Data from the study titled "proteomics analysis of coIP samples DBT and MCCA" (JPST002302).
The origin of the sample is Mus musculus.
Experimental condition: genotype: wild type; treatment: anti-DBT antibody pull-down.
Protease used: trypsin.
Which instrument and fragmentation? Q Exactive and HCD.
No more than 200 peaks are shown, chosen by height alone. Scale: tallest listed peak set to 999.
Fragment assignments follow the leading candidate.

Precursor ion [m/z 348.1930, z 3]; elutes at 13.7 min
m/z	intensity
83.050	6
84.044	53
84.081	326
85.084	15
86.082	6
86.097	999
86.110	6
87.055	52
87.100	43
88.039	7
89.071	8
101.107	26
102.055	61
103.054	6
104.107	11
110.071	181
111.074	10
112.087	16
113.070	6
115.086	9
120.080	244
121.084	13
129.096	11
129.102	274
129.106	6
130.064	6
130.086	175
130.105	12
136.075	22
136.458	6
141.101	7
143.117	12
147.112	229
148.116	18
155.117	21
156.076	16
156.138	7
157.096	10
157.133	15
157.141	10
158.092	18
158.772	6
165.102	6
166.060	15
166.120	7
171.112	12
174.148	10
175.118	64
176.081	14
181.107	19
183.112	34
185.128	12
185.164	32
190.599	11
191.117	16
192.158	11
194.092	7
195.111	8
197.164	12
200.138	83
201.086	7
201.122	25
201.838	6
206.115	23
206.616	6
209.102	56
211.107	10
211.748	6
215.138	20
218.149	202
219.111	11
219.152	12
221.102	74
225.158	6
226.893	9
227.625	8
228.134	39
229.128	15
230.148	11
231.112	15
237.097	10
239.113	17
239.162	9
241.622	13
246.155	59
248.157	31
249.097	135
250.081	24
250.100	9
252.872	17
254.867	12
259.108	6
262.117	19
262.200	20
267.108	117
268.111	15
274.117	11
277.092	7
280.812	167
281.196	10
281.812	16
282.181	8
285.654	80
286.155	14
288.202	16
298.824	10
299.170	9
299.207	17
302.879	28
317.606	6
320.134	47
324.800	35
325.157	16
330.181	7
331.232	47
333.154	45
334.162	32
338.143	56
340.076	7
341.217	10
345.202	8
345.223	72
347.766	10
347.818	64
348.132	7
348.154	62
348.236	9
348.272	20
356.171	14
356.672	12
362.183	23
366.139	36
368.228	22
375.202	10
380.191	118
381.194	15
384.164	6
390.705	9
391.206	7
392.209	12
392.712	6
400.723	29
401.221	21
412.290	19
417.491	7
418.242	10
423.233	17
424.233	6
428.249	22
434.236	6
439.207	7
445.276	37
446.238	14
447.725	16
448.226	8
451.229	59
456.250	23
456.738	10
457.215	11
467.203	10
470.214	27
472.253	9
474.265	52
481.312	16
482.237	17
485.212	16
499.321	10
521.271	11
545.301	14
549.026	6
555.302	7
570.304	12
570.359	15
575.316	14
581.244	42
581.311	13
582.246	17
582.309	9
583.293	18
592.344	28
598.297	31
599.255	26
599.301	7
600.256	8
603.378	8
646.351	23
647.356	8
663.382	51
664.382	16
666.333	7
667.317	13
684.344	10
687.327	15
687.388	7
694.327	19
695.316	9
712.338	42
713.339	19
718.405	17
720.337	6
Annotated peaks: {"84.044": "immonium E-H2O", "84.081": "immonium K-NH3", "85.084": "immonium K-NH3 isotope", "86.097": "immonium L/I", "87.055": "immonium N", "87.100": "immonium L/I isotope", "101.107": "immonium K", "102.055": "immonium E", "110.071": "immonium H", "111.074": "immonium H isotope", "120.080": "immonium F", "121.084": "immonium F isotope", "129.102": "y1-H2O", "130.086": "y1-NH3", "147.112": "y1", "148.116": "y1 isotope", "157.133": "internal IA-CO", "166.120": "y3++", "181.107": "internal HA-CO", "185.128": "internal IA", "190.599": "b3++", "191.117": "internal AF-CO", "200.138": "y2-H2O", "201.122": "y2-NH3", "209.102": "internal HA", "215.138": "a2", "218.149": "y2", "219.111": "internal AF", "219.152": "y2 isotope", "228.134": "internal NI", "239.113": "internal EH-CO", "249.097": "internal EH-H2O", "250.100": "internal EH-H2O isotope", "262.117": "internal FN", "267.108": "internal EH", "268.111": "internal EH isotope", "299.170": "internal NIA", "320.134": "internal EHA-H2O", "331.232": "y3", "333.154": "internal AFN", "338.143": "internal EHA", "356.171": "internal HAF", "362.183": "b3-H2O", "375.202": "internal FNI", "380.191": "b3", "381.194": "b3 isotope", "392.209": "y7-NH3++", "392.712": "y7-NH3++ isotope", "400.723": "y7++", "401.221": "y7++ isotope", "423.233": "a4", "424.233": "a4 isotope", "428.249": "y4-NH3", "445.276": "y4", "446.238": "internal AFNI", "451.229": "b4", "470.214": "internal HAFN", "485.212": "internal EHAF", "570.304": "a5", "575.316": "y5-NH3", "592.344": "y5", "598.297": "b5", "599.301": "b5 isotope", "646.351": "y6-NH3", "647.356": "y6-NH3 isotope", "663.382": "y6", "664.382": "y6 isotope", "684.344": "a6", "694.327": "b6-H2O", "695.316": "b6-NH3", "712.338": "b6", "713.339": "b6 isotope"}
Best candidate: LEHAFNIAK [0.99]
PTMs: none
Calculated mass: 1041.5607 Da
Mass error: -3.4 ppm
Share of listed intensity explained: 67%
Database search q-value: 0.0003
Protein: Dystrophin (Dmd, P11531)
Species: Mus musculus
Observed mass: 1041.557 Da